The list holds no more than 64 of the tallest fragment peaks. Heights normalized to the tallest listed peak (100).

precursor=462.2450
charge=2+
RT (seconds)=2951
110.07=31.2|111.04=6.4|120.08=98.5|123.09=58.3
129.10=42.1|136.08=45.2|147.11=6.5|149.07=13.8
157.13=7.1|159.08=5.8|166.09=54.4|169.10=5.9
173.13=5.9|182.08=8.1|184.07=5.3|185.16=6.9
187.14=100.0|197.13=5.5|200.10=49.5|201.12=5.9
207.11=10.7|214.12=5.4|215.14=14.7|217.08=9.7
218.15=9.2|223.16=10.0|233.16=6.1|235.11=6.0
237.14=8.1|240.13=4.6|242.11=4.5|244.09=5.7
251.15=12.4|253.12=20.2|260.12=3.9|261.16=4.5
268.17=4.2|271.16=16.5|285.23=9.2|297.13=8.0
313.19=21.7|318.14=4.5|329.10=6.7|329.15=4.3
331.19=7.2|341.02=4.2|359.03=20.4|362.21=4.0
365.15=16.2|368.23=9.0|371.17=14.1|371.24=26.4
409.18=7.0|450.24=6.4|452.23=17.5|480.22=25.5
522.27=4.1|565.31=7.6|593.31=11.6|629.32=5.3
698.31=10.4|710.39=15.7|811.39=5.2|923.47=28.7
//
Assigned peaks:
166.09: y1
253.12: y2
200.10: b2
313.19: b3
235.11: y2-H2O
242.11: TGT-H2O internal
260.12: TGT internal
120.08: immonium F
Candidates, best first:
1. AQLVTGTSF, 0.95
PTMs: none
Chemical formula: C41H66N10O14
Calculated mass: 922.4760 Da
Explained intensity: 25%
Backbone bonds with an ion: 4 of 8
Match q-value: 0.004
Protein: Disintegrin and metalloproteinase domain-containing protein 15 (ADAM15, Q13444)
Location: 301-309
Neutral mass: 922.475 Da

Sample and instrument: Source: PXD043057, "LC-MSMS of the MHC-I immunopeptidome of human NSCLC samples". This sample is of Homo sapiens origin. Recorded for this sample: material: lung tumor tissue; clinical group: non-small cell lung carcinoma; extract: MHC class I immunoprecipitation (W6/32), eluted peptides. Was there a digestion step? No, the peptides were measured without protease treatment. These spectra were measured on orbitrap.